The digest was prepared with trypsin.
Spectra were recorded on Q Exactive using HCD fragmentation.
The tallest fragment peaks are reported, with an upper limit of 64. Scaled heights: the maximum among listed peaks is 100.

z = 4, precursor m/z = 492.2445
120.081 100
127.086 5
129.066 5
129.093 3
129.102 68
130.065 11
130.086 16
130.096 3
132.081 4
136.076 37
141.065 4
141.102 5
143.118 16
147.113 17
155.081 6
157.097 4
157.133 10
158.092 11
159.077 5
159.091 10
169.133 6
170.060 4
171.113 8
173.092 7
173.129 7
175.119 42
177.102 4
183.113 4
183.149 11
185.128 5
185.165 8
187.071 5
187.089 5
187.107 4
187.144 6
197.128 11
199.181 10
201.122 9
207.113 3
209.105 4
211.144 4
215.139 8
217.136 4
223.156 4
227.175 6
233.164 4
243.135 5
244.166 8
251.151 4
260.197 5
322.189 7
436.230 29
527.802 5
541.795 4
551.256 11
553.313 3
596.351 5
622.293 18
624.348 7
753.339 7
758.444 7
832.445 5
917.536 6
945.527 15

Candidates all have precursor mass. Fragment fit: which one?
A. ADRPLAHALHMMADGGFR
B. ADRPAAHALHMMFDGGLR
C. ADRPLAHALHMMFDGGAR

ADRPLAHALHMMADGGFR, labeled A. Ion types: b and y; matched: 12 for A, 2 for B and 9 for C.

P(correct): 0.99
Fragment annotation:
175.119 → y1
322.189 → y2
436.230 → y4
551.256 → y5
622.293 → y6
753.339 → y7
187.071 → b2
553.313 → b5
624.348 → b6
832.445 → b8
945.527 → b9
541.795 → b10^2+
158.092 → y1-NH3
159.077 → a2
596.351 → a6
917.536 → a9
120.081 → immonium F